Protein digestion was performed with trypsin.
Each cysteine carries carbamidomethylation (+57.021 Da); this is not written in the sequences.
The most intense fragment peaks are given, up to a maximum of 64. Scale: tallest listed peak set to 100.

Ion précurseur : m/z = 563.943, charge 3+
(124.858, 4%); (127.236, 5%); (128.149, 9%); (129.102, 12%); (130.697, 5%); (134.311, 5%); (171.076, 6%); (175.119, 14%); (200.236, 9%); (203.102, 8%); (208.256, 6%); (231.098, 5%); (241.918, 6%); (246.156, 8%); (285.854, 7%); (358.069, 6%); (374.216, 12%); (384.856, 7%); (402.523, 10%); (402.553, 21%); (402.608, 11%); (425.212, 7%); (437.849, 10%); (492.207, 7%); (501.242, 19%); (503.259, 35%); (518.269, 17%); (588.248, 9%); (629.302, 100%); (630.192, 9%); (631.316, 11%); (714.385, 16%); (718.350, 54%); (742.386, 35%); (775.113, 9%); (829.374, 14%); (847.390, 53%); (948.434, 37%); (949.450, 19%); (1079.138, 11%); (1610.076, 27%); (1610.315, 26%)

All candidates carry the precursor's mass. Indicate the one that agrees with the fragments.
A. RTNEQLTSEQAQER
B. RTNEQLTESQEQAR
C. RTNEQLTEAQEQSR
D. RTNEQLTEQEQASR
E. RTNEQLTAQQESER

B, RTNEQLTESQEQAR. The number of matched b and y ions is 8 for A, 11 for B, 7 for C, 7 for D and 6 for E.

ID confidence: 99%
Fragment annotation:
m/z 175.119: y1
m/z 203.102: internal TE-28
m/z 231.098: internal TE
m/z 246.156: y2
m/z 374.216: y3
m/z 501.242: b4
m/z 503.259: y4
m/z 629.302: b5
m/z 631.316: y5
m/z 714.385: a6
m/z 718.350: y6
m/z 742.386: b6
m/z 829.374: y7-18
m/z 847.390: y7
m/z 948.434: y8